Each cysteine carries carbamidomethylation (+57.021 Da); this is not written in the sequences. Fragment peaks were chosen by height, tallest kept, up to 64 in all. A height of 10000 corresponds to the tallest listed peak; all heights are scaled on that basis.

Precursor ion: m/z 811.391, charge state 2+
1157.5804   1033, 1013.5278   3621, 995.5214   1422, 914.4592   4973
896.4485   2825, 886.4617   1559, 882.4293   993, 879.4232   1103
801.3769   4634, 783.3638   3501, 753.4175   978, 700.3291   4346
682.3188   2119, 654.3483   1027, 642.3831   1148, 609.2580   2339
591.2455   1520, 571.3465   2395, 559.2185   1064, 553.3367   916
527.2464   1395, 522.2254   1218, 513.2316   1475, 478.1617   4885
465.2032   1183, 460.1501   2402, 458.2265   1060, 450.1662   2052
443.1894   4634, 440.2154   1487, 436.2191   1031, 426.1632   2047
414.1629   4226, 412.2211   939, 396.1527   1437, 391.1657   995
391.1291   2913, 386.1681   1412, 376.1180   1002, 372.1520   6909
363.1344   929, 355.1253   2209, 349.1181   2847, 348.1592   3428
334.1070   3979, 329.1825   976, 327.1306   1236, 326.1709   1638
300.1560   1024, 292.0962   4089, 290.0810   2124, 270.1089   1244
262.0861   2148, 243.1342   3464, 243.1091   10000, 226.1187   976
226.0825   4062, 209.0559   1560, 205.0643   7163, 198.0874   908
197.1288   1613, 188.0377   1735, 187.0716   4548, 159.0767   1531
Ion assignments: y_4 at 465.2032; y_5 +G at 522.2254; y_6 +S at 609.2580; b_2 +NQ at 243.1091; b_3 +E at 372.1520; b_4 +A at 443.1894; b_6 +KE at 700.3291; b_7 +T at 801.3769; b_8 +I at 914.4592; b_9 +V at 1013.5278; b_11 +SG at 1157.5804; y_2-H2O at 243.1342; y_3-H2O at 300.1560; y_5-CH4SO at 458.2265; y_6-H2O at 591.2455; b_2-NH3 at 226.0825; b_3-NH3 at 355.1253; b_4-NH3 at 426.1632; b_6-H2O at 682.3188; b_7-H2O at 783.3638; b_8-H2O at 896.4485; b_9-H2O at 995.5214; a_8 at 886.4617; GE-CO internal at 159.0767; GE internal at 187.0716; GM[Oxidation] internal at 205.0643; GM[Oxidation]G internal at 262.0861; SGM[Oxidation] internal at 292.0962; EAK internal at 329.1825; M[Oxidation]GE internal at 334.1070; SGM[Oxidation]G internal at 349.1181; GM[Oxidation]GE internal at 391.1291; VSGM[Oxidation] internal at 391.1657
Shortlist:
#1 NQEAKETIVSGM[Oxidation]GEL [99%]
Mods: oxidation on M12 | Elemental formula: C66H112N18O27S | Monoisotopic mass: 1620.7665 Da | Share of listed intensity explained: 67% | Bond coverage: 9 of 14 | Observed mass: 1620.767 Da

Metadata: The specimen is from Caenorhabditis elegans. Sample details: strain: syp-4::ha(ie29); gfp::cosa-1(meIs8); genotype: HA-tagged SYP-4, GFP-tagged COSA-1; material: meiotic nuclei from germline; time: young adult (48 hours after L1); medium: peptone-enriched nematode growth medium with E. coli OP50; treatment: bait: anti-HA antibody (SYP-4::HA); extract: anti-HA immunoprecipitation, in-gel digestion. Enzymatic digestion was performed using chymotrypsin.